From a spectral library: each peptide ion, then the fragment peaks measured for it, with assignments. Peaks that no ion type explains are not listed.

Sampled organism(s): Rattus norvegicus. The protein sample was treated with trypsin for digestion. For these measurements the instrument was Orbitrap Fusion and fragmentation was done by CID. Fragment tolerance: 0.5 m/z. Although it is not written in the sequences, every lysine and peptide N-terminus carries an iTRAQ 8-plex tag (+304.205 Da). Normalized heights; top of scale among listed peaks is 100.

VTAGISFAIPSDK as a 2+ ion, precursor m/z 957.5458
404.31 [19%] <b1>
451.37 [34%] <y1>
633.38 [14%] <b4>
746.51 [22%] <b5>
747.49 [14%] <b5 M+1>
750.45 [100%] <y4>
751.43 [19%] <y4 M+1>
863.60 [22%] <y5>
948.48 [27%] <parent-H2O²⁺>
1051.59 [38%] <b8>
1164.74 [82%] <b9>
1165.74 [59%] <b9 M+1>
1168.64 [35%] <y8>
1463.76 [17%] <b12>
1464.84 [17%] <b12 M+1>
1510.89 [17%] <y12>
Certainty: 0.99

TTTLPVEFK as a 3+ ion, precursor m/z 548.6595
299.76 [14%] <y2²⁺>
409.81 [26%] <b5²⁺>
451.39 [82%] <y1>
452.33 [20%] <y1 M+1>
459.34 [24%] <b6²⁺>
462.33 [100%] <y5²⁺>
523.85 [45%] <b7²⁺>
597.37 [35%] <b8²⁺>
598.49 [66%] <y2>
599.49 [15%] <y2 M+1>
721.50 [91%] <b4>
722.43 [33%] <b4 M+1>
727.50 [24%] <y3>
923.61 [20%] <y5>
1046.62 [14%] <b7>
Certainty: 0.90
Close rivals: RYRHEFK, 0.05